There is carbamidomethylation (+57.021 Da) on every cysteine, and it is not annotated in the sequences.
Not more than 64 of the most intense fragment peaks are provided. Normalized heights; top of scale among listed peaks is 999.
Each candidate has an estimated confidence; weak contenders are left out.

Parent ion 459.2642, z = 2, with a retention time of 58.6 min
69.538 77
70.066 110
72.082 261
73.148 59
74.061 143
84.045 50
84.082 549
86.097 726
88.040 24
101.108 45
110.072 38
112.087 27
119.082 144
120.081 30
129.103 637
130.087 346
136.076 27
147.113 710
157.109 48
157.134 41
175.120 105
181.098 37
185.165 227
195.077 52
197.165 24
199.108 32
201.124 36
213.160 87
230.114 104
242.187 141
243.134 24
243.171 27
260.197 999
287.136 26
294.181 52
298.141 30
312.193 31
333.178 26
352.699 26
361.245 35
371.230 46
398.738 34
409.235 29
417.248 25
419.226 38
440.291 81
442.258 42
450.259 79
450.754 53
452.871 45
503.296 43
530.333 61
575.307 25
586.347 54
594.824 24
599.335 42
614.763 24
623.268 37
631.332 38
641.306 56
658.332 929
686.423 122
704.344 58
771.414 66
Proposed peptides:
  RWVTDLK (70%)
Neutral mass: 916.514 Da
Peaks accounted for:
147.113,y1
260.197,y2
442.258,b3
658.332,b5
771.414,b6
129.103,y1-H2O
130.087,y1-NH3
242.187,y2-H2O
243.171,y2-NH3
641.306,b5-NH3
450.259,precursor-H2O^2
450.754,precursor-NH3^2
201.124,internal VT
72.082,immonium V
74.061,immonium T
84.082,immonium K-NH3
86.097,immonium L/I
88.040,immonium D
101.108,immonium K
112.087,immonium R-NH3

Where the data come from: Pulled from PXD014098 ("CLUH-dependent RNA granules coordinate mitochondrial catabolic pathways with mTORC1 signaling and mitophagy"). This sample is of Mus musculus origin. Experimental condition: material: primary hepatocytes; genotype: liver-specific Cluh knockout. Digest: trypsin. Data were collected with HCD fragmentation on Q Exactive.